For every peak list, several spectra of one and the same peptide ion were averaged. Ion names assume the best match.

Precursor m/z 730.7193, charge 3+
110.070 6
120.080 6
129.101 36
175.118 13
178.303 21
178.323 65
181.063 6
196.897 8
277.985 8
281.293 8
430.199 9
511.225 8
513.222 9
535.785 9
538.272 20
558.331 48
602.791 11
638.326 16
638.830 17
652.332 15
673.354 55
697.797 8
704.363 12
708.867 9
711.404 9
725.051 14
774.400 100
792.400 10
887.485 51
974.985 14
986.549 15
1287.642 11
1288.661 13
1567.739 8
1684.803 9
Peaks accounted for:
175.12 → y1 +R
558.33 → y6
673.35 → y7 +N[Deamidated]
774.40 → y8 +T
887.49 → y9 +L
986.55 → y10 +V
1287.64 → y13 +GDE
974.99 → y19 2+
704.36 → b6
538.27 → b10 2+
602.79 → b11 2+ +E
652.33 → b12 2+ +V
708.87 → b13 2+ +L
711.40 → b7-CH4SO
725.05 → precursor-NH3 3+
1288.66 → y13 iso1
Candidate: KLM[Oxidation]DSIAKGDEVLTN[Deamidated]GGLVGR
P(correct): 99%
Mods: oxidation on M3 and deamidation on N15 | Elemental formula: C92H160N26O33S | Calculated mass: 2189.1362 Da | Matched intensity: 61% | Cleavages seen: 10 of 20 | Protein match: Sec translocon accessory complex subunit YajC (yajC, P0ADZ7) | Organism: Escherichia coli | Residues whose order the peaks leave open: K1-L2, M3-I6, A7-K8, G9-D10, G16-G20

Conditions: Sample organism: Escherichia coli. Method used for fragmentation: HCD.